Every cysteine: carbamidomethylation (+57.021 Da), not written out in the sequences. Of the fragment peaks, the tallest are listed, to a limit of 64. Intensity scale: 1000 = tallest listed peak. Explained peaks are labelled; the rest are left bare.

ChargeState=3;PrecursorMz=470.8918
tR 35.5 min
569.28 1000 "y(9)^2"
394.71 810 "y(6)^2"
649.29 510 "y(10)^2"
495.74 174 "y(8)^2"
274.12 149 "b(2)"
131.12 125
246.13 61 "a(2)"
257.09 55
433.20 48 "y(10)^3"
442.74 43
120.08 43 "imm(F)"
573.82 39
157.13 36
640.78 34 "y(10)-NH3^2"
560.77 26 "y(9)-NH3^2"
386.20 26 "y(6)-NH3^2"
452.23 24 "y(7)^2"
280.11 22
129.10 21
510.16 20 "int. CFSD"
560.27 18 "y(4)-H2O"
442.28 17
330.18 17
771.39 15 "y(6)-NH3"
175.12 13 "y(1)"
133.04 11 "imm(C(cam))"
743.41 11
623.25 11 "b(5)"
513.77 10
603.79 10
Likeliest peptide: LCFSDPLCRSR
Confidence in the match: 0.99
Explained intensity: 88%
Observed mass: 1409.654 Da
Order not fixed by the main ion series: P6-S10

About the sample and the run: Conditions of this sample: run type: standard. The method of fragmentation was HCD. Origin: chemical peptide synthesis.